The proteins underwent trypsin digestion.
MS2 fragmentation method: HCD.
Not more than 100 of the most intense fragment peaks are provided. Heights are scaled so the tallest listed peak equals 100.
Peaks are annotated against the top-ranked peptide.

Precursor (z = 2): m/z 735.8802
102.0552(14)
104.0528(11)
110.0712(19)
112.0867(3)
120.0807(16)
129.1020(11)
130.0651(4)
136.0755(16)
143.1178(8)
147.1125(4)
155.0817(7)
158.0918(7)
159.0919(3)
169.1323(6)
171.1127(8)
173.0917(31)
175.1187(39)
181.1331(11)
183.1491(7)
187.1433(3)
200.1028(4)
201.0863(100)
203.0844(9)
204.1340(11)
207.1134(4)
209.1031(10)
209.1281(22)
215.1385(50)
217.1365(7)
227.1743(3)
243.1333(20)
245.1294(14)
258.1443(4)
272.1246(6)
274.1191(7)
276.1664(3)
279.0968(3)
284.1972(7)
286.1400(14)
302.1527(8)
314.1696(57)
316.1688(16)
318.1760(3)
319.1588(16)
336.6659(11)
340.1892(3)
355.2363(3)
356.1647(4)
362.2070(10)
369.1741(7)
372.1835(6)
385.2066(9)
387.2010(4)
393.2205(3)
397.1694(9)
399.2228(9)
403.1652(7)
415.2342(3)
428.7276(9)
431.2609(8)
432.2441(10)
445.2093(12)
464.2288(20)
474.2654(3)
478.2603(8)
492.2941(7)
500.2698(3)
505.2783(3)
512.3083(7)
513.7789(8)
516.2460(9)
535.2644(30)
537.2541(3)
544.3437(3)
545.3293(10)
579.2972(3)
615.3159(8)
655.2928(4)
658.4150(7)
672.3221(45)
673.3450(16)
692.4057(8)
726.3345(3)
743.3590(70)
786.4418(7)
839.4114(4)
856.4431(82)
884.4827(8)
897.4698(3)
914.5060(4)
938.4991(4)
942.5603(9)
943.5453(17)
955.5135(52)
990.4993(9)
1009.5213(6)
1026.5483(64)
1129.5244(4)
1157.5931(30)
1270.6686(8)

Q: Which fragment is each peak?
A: y1 = 175.1187, y2 = 276.1664, y4 = 464.2288, y5 = 535.2644, y6 = 672.3221, y7 = 743.3590, y7^2+ = 372.1835, y8 = 856.4431, y8^2+ = 428.7276, y9 = 955.5135, y9^2+ = 478.2603, y10 = 1026.5483, y10^2+ = 513.7789, y11 = 1157.5931, y11^2+ = 579.2972, y12 = 1270.6686, b2 = 201.0863, b3 = 314.1696, b4 = 445.2093, b5 = 516.2460, b6 = 615.3159, y1-NH3 = 158.0918, y6-NH3 = 655.2928, y7-NH3 = 726.3345, y8-NH3 = 839.4114, y10-NH3 = 1009.5213, a2 = 173.0917, internal AV-CO = 143.1178, internal AV = 171.1127, internal MA = 203.0844, internal AH = 209.1031, internal EL-CO = 215.1385, internal LM-CO = 217.1365, internal EL = 243.1333, internal LM = 245.1294, internal AVL = 284.1972, internal MAV = 302.1527, internal LMA = 316.1688, internal LAHA = 393.2205, internal LMAV = 415.2342, imm E = 102.0552, imm M = 104.0528, imm H = 110.0712, imm R-NH3 = 112.0867

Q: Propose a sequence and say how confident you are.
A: AELMAVLAHAGMTR (0.99)

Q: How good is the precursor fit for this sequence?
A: The computed m/z is 735.8814; the error is therefore -1.7 ppm.

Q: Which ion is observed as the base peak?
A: Identity of m/z 201.0863: b2 - the first 2 residues (AE), charge 1+.

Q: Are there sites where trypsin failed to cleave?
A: Zero.